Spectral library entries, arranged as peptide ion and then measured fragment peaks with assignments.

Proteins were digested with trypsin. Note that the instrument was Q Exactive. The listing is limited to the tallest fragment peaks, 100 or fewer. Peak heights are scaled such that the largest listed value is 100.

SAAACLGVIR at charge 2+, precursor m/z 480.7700
70.066 = 7
72.082 = 18 = Imm-V
72.796 = 1
74.131 = 1
80.661 = 1
84.081 = 2
86.097 = 39 = Imm-L/I
87.056 = 9
88.040 = 1
89.871 = 1
89.872 = 1
93.833 = 1
94.747 = 1
99.111 = 1
100.755 = 2
100.757 = 1
104.053 = 9
110.072 = 1
112.087 = 1 = Imm-R-NH3
113.743 = 2
113.745 = 1
115.087 = 17 = int(AA-CO)
116.071 = 2
120.081 = 8
129.102 = 5
129.414 = 2
130.086 = 1
131.082 = 100 = a2
131.984 = 1
136.076 = 1
139.916 = 1
143.082 = 16 = int(AA)
143.118 = 2
147.113 = 2
148.563 = 1
153.296 = 1
158.093 = 2 = y1-NH3
159.076 = 100 = b2
169.133 = 1
171.149 = 2
172.115 = 8
172.299 = 2
173.128 = 5
175.054 = 5 = int(AC)
175.119 = 28 = y1
185.092 = 14
185.165 = 1 = int(VI-CO)
189.106 = 2
203.121 = 1
203.182 = 1
204.142 = 4
204.149 = 16
204.153 = 4
204.162 = 2
212.103 = 6 = b3-H2O
213.160 = 4 = int(VI)
217.137 = 36
227.981 = 1
230.114 = 43 = b3
245.132 = 23
246.090 = 9 = int(AAC)
254.149 = 1
266.502 = 1
268.943 = 1
271.176 = 7 = y2-NH3
273.156 = 2 = a4
283.140 = 2 = b4-H2O
288.203 = 6 = y2
293.296 = 1
301.151 = 4 = b4
344.200 = 2
373.190 = 2 = int(CLGV)
386.149 = 2 = b5-H2O
387.271 = 2 = y3
392.729 = 2
404.160 = 2 = b5
444.293 = 34 = y4
460.253 = 1
489.019 = 1
495.590 = 1
515.265 = 1
517.274 = 15
540.351 = 1 = y5-NH3
557.377 = 24 = y5
601.320 = 1
616.342 = 22
629.136 = 1
629.228 = 2
643.360 = 1 = y6-NH3
660.386 = 56 = y6
715.410 = 12
731.424 = 37 = y7
736.329 = 1
802.461 = 41 = y8
Assignment confidence: secure, 99%